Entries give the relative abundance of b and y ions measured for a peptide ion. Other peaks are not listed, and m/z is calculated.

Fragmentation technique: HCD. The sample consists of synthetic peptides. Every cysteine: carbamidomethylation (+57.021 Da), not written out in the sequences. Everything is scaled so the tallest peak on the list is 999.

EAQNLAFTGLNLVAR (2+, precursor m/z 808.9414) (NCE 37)
1416.796 / 13 [y13]
1288.737 / 167 [y12]
1174.694 / 214 [y11]
1061.610 / 999 [y10]
990.573 / 771 [y9]
843.505 / 498 [y8]
774.378 / 7 [b7]
742.457 / 355 [y7]
685.436 / 60 [y6]
627.310 / 20 [b6]
572.352 / 97 [y5]
556.273 / 61 [b5]
458.309 / 63 [y4]
443.188 / 72 [b4]
345.224 / 87 [y3]
329.146 / 97 [b3]
246.156 / 151 [y2]
201.087 / 51 [b2]
175.119 / 220 [y1]

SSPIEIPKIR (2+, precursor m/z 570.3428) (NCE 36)
965.614 / 242 [y8]
868.561 / 340 [y7]
755.477 / 999 [y6]
626.435 / 393 [y5]
526.827 / 36 [y9(2+)]
514.251 / 28 [b5]
513.351 / 813 [y4]
483.311 / 455 [y8(2+)]
434.784 / 45 [y7(2+)]
416.298 / 17 [y3]
385.208 / 22 [b4]
378.242 / 20 [y6(2+)]
313.721 / 6 [y5(2+)]
288.203 / 18 [y2]
272.124 / 39 [b3]
175.119 / 107 [y1]
175.071 / 63 [b2]

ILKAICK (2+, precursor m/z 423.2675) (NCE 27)
732.444 / 354 [y6]
699.422 / 24 [b6]
619.360 / 999 [y5]
539.392 / 18 [b5]
491.265 / 394 [y4]
426.307 / 45 [b4]
420.228 / 90 [y3]
366.725 / 270 [y6(2+)]
355.270 / 10 [b3]
310.183 / 284 [y5(2+)]
307.143 / 152 [y2]
227.175 / 186 [b2]
147.113 / 43 [y1]

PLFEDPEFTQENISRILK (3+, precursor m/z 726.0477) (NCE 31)
1348.758 / 34 [y11]
1201.690 / 80 [y10]
1100.642 / 84 [y9]
1040.042 / 250 [y17(2+)]
1015.515 / 30 [b17(2+)]
983.499 / 851 [y16(2+)]
975.446 / 120 [b8]
972.584 / 142 [y8]
958.973 / 34 [b16(2+)]
909.965 / 220 [y15(2+)]
902.431 / 54 [b15(2+)]
845.444 / 300 [y14(2+)]
843.541 / 158 [y7]
828.377 / 148 [b7]
787.930 / 999 [y13(2+)]
739.404 / 24 [y12(2+)]
729.498 / 50 [y6]
674.883 / 77 [y11(2+)]
616.414 / 158 [y5]
602.282 / 309 [b5]
601.349 / 39 [y10(2+)]
550.825 / 17 [y9(2+)]
529.382 / 27 [y4]
487.255 / 98 [b4]
486.795 / 35 [y8(2+)]
373.281 / 34 [y3]
358.213 / 128 [b3]
260.197 / 110 [y2]
211.144 / 680 [b2]
187.144 / 44 [y3(2+)]
147.113 / 189 [y1]

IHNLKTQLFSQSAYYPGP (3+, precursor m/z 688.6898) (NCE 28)
1468.791 / 12 [b13]
1182.663 / 13 [b10]
1095.631 / 23 [b9]
948.562 / 19 [b8]
897.962 / 43 [b15(2+)]
835.478 / 12 [b7]
816.431 / 189 [b14(2+)]
734.899 / 105 [b13(2+)]
699.380 / 40 [b12(2+)]
655.864 / 26 [b11(2+)]
591.835 / 12 [b10(2+)]
548.319 / 11 [b9(2+)]
478.277 / 38 [b4]
433.208 / 61 [y4]
365.193 / 25 [b3]
270.145 / 999 [y3]
251.150 / 105 [b2]
173.092 / 218 [y2]
116.071 / 207 [y1]

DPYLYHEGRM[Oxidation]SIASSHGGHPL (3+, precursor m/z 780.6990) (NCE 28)
1056.471 / 85 [b19(2+)]
982.973 / 105 [y18(2+)]
930.920 / 60 [b16(2+)]
926.431 / 261 [y17(2+)]
918.399 / 90 [b7]
862.417 / 117 [y9]
844.900 / 169 [y16(2+)]
776.370 / 276 [y15(2+)]
775.359 / 381 [b13(2+)]
711.849 / 58 [y14(2+)]
652.298 / 71 [b5]
617.315 / 45 [y6]
489.234 / 183 [b4]
480.257 / 88 [y5]
376.150 / 565 [b3]
366.214 / 54 [y3]
229.155 / 999 [y2]
213.087 / 165 [b2]

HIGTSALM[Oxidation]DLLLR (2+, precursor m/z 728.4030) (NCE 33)
1318.740 / 151 [y12]
1281.687 / 24 [b12]
1205.656 / 789 [y11]
1168.603 / 14 [b11]
1148.634 / 70 [y10]
1047.587 / 84 [y9]
960.555 / 59 [y8]
942.435 / 48 [b9]
889.518 / 62 [y7]
776.433 / 44 [y6]
680.373 / 44 [b7]
659.874 / 38 [y12(2+)]
629.398 / 29 [y5]
567.289 / 37 [b6]
514.371 / 209 [y4]
496.251 / 32 [b5]
471.721 / 19 [b9(2+)]
409.219 / 51 [b4]
401.287 / 29 [y3]
308.172 / 48 [b3]
288.203 / 29 [y2]
251.150 / 999 [b2]
175.119 / 143 [y1]

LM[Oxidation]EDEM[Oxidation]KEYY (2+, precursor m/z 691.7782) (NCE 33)
1269.465 / 113 [y9]
1122.430 / 299 [y8]
1038.412 / 396 [b8]
993.387 / 237 [y7]
909.369 / 85 [b7]
878.360 / 169 [y6]
781.274 / 71 [b6]
749.317 / 238 [y5]
634.239 / 139 [b5]
602.282 / 507 [y4]
519.710 / 217 [b8(2+)]
505.196 / 205 [b4]
474.187 / 78 [y3]
390.169 / 196 [b3]
345.145 / 858 [y2]
261.127 / 982 [b2]
182.081 / 999 [y1]

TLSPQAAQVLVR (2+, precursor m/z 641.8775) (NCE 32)
1068.616 / 183 [y10]
981.584 / 310 [y9]
884.531 / 136 [y8]
797.415 / 10 [b8]
756.473 / 380 [y7]
685.436 / 221 [y6]
669.357 / 10 [b7]
614.398 / 104 [y5]
598.320 / 18 [b6]
534.812 / 224 [y10(2+)]
527.282 / 11 [b5]
491.296 / 999 [y9(2+)]
486.340 / 83 [y4]
442.769 / 46 [y8(2+)]
399.224 / 7 [b4]
387.271 / 90 [y3]
302.171 / 130 [b3]
274.187 / 59 [y2]
215.139 / 411 [b2]
175.119 / 187 [y1]

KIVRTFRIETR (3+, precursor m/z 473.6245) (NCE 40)
745.472 / 29 [b6]
645.886 / 42 [y10(2+)]
589.344 / 42 [y9(2+)]
572.353 / 179 [b9(2+)]
518.293 / 263 [y4]
507.832 / 27 [b8(2+)]
461.759 / 140 [y7(2+)]
451.290 / 133 [b7(2+)]
411.235 / 35 [y6(2+)]
405.209 / 141 [y3]
337.701 / 38 [y5(2+)]
276.167 / 999 [y2]
242.186 / 46 [b2]
175.119 / 984 [y1]

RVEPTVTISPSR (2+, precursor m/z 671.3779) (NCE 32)
1185.647 / 291 [y11]
1167.637 / 157 [b11]
1086.579 / 180 [y10]
983.552 / 424 [b9]
957.536 / 999 [y9]
896.520 / 199 [b8]
860.484 / 43 [y8]
783.436 / 170 [b7]
759.436 / 66 [y7]
682.388 / 171 [b6]
660.367 / 141 [y6]
584.322 / 13 [b11(2+)]
583.320 / 29 [b5]
559.320 / 67 [y5]
492.280 / 48 [b9(2+)]
482.272 / 13 [b4]
479.272 / 59 [y9(2+)]
446.236 / 145 [y4]
392.222 / 70 [b7(2+)]
385.219 / 919 [b3]
359.204 / 176 [y3]
262.151 / 17 [y2]
256.177 / 87 [b2]
175.119 / 525 [y1]